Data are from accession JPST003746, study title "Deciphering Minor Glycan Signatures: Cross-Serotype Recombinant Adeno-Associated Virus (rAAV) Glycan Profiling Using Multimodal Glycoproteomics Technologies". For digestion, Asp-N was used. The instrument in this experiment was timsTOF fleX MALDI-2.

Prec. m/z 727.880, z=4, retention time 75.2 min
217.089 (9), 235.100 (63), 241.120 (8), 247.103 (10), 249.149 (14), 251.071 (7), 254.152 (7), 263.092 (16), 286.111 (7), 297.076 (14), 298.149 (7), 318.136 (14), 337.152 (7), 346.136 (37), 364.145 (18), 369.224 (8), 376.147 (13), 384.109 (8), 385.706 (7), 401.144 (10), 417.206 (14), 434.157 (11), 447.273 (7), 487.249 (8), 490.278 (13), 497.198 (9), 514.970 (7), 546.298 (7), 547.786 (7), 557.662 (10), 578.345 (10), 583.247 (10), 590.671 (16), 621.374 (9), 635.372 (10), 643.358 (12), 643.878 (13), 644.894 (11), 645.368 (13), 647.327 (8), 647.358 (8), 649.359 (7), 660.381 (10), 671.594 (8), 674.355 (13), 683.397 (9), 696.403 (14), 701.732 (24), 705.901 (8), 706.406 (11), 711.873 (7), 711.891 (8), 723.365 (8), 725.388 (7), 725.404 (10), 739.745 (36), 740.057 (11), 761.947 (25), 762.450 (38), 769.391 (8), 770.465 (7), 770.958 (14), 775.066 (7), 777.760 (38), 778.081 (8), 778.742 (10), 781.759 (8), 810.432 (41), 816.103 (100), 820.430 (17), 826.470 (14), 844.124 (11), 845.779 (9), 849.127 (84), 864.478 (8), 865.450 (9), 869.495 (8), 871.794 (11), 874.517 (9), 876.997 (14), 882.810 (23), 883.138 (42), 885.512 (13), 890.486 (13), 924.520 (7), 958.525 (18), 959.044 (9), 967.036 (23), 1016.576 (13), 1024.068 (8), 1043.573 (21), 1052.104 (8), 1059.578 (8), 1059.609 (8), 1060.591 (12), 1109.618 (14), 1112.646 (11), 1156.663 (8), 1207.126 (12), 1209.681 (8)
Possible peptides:
1. DFTVDNNGLYTEPRPIGTRYLTRPL: 0.90
Modifications: none
Elemental formula: C130H202N36O40
Backbone bonds with an ion: 11 of 24
Precursor neutral mass: 2907.491 Da
Order taken from the database: D1-F2, G8-L9, T11-E12, P13-R14, P15-R19, Y20-L25
Assigned peaks: 346.136 [b(3)-H2O] | 364.145 [b(3)] | 401.144 [int(DNNG)] | 590.671 [y(15)^3] | 635.372 [y(11)-NH3^2] | 643.878 [y(11)^2] | 701.732 [y(18)^3] | 723.365 [precursor-H2O^4] | 739.745 [y(19)^3] | 761.947 [y(13)-NH3^2] | 762.450 [y(6)] | 770.465 [y(13)^2] | 777.760 [y(20)^3] | 816.103 [y(21)^3] | 826.470 [y(14)-NH3^2] | 849.127 [y(22)^3] | 876.997 [y(15)-NH3^2] | 882.810 [y(23)^3] | 883.138 [y(23)^3+i] | 885.512 [y(15)^2] | 958.525 [y(16)-NH3^2] | 967.036 [y(16)^2] | 1043.573 [y(18)-NH3^2] | 1052.104 [y(18)^2] | 1059.609 [y(9)-NH3]